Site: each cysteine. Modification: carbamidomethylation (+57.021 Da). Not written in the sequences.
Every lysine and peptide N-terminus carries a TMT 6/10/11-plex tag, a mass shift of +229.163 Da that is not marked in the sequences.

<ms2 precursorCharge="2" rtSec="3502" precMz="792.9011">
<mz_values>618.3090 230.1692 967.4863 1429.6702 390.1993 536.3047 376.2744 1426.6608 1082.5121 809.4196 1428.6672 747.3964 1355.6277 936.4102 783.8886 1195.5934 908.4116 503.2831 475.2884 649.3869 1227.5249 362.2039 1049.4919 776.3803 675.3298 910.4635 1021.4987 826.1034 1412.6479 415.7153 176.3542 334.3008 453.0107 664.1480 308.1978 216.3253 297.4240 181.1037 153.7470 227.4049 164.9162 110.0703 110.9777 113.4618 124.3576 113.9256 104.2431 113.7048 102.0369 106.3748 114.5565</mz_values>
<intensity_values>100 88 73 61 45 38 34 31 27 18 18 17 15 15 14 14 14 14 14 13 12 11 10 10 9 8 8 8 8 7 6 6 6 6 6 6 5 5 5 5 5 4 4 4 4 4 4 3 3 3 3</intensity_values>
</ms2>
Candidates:
  CIDGTCICK | confident, 99%
Share of listed intensity explained: 68%; Cleavages seen: 8 of 8; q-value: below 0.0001; Protein match: Acrosin (CFI, A0ABI7ZBP8); Position in protein: 71-79; Species: Felis catus; Order not fixed by the main ion series: none
Fragment assignments: 376.27 y1; 536.30 y2; 649.39 y3; 809.42 y4; 910.46 y5; 967.49 y6; 1082.51 y7; 1195.59 y8; 390.20 b1; 503.28 b2; 618.31 b3; 675.33 b4; 776.38 b5; 936.41 b6; 1049.49 b7; 362.20 a1; 475.29 a2; 908.41 a6; 1021.50 a7; 783.89 prec-H2O²⁺; 230.17 cleaved tag

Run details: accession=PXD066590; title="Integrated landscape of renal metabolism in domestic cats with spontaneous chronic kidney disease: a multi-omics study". Sample species: Felis catus. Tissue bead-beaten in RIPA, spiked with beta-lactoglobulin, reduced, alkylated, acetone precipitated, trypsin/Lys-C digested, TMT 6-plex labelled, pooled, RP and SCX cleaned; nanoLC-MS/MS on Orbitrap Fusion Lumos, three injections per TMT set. Recorded for this sample: material: kidney cortex. The digesting enzyme was trypsin. Spectra were acquired on Orbitrap Fusion Lumos.